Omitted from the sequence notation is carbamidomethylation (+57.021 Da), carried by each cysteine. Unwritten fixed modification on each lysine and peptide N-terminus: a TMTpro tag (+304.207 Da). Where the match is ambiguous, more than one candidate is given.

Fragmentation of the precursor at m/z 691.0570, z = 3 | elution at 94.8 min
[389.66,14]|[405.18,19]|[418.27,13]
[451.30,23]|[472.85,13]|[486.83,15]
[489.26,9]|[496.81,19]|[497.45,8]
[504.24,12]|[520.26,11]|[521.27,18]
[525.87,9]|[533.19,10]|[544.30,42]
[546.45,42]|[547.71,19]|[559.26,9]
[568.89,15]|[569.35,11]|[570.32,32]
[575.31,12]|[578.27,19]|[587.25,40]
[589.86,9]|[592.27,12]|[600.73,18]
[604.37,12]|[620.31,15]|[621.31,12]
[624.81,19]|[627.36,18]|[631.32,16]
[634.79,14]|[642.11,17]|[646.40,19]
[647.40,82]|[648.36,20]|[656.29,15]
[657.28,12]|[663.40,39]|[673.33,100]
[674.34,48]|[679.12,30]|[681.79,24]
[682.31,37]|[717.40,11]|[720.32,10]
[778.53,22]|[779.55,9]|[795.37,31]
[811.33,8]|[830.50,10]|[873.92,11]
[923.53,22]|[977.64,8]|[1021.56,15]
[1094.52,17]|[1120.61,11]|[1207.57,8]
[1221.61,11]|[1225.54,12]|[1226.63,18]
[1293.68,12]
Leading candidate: FLDALAGVSDPETK [high, 90%]
Modified residues: only the fixed ones; Elemental formula: C81[13C]14H153N17[15N]4O29; Monoisotopic mass: 2070.1494 Da; Intensity explained: 21%; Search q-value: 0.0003; Protein match: GMP synthase [glutamine-hydrolyzing] (guaA, A0A291QE45); Species: Streptomyces formicae; Observed mass: 2070.149 Da; Residues whose order the peaks leave open: F1-L5, P11-T13
Identified fragments: {"647.40": "b10 2+", "546.45": "b8 2+", "451.30": "y1", "778.53": "y4", "496.81": "b7 2+", "568.89": "y8 2+", "604.37": "y9 2+", "1293.68": "b10", "589.86": "b9 2+", "779.55": "y4 13C", "1207.57": "y9", "811.33": "b13 2+"}

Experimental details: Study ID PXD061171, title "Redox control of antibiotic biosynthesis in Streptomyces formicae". The sample was prepared from Streptomyces formicae. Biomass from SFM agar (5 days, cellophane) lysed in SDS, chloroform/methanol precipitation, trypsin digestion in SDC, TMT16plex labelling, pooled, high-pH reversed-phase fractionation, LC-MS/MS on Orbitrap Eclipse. Experimental condition: material: whole-cell biomass; medium: SFM agar; time: 5 days growth. The enzyme used for digestion was trypsin. How were the spectra acquired? On Orbitrap Eclipse, using CID. Expect fragment mass errors of up to 0.5 m/z.